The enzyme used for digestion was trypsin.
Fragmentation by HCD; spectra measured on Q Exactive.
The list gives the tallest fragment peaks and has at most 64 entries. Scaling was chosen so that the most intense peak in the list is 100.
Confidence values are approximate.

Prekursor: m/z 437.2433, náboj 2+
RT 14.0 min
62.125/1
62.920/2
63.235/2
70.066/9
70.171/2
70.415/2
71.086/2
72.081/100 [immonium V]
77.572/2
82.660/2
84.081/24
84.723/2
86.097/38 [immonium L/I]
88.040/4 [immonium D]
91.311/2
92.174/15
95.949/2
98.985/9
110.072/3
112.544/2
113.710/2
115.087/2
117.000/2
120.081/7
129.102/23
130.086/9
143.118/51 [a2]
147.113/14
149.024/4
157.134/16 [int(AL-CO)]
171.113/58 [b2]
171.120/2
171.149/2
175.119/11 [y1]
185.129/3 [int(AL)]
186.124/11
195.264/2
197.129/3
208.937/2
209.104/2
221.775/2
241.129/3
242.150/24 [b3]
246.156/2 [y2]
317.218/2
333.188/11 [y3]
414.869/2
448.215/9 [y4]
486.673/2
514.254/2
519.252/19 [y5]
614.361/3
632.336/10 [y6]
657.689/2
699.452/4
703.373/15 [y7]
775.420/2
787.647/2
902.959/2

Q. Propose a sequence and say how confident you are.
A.
1) VAALADSAR - high, 99%

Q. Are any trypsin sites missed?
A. No, none.

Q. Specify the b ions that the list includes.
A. b2 and b3.

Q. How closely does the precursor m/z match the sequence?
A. A theoretical m/z of 437.2431 puts the error at +0.5 ppm.